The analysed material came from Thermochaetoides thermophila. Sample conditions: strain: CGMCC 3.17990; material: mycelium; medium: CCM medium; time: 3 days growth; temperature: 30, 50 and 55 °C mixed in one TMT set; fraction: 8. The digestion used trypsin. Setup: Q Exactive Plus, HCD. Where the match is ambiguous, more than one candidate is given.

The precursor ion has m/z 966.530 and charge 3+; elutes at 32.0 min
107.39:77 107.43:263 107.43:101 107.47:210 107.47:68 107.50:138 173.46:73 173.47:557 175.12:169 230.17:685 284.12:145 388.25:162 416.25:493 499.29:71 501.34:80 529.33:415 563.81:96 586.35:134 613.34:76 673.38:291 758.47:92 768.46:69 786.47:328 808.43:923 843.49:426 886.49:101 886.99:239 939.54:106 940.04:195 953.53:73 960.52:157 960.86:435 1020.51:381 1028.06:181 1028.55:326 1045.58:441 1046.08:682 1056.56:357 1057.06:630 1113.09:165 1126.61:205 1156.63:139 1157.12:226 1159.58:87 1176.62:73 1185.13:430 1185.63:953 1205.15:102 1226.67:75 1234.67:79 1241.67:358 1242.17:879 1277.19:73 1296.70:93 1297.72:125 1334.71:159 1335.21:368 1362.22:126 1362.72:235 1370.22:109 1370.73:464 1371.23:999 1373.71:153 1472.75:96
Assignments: 175.12 -> y(1) | 230.17 -> tag ion | 284.12 -> int PGE | 388.25 -> a(1) | 416.25 -> b(1) | 501.34 -> a(2) | 529.33 -> b(2) | 586.35 -> b(3) | 673.38 -> b(4) | 758.47 -> a(5) | 768.46 -> b(5)-H2O | 786.47 -> b(5) | 808.43 -> y(8) | 843.49 -> b(6) | 886.49 -> y(17)^2 | 939.54 -> b(16)^2 | 940.04 -> b(16)^2+i | 960.52 -> p-H2O^3 | 960.86 -> p-NH3^3 | 1020.51 -> y(10) | 1045.58 -> b(18)^2 | 1046.08 -> b(18)^2+i | 1056.56 -> y(21)^2 | 1057.06 -> y(21)^2+i | 1113.09 -> y(22)^2 | 1126.61 -> b(9) | 1156.63 -> y(23)^2 | 1159.58 -> y(11)-NH3 | 1185.13 -> y(24)^2 | 1185.63 -> y(24)^2+i | 1205.15 -> b(21)^2 | 1241.67 -> y(25)^2 | 1242.17 -> y(25)^2+i | 1277.19 -> b(23)^2 | 1296.70 -> b(11)
Hits:
- [TMT6plex]-WLGSLGPGEVAIVNVRPDGYVGSIGR, 99%
Modifications: a TMT 6/10/11-plex tag on the N-terminus
Calculated monoisotopic mass: 2896.5762 Da
Intensity explained: 66%
Bonds covered: 13 of 25
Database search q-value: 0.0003
From protein: Phenol 2-monooxygenase-like protein (CTHT_0053520, G0SDZ2)
Position in protein: 624-649
Stretches of unproven order: P7-E9, V10-A11, I12-R16, P17-D18, G19-V21, G22-S23, I24-G25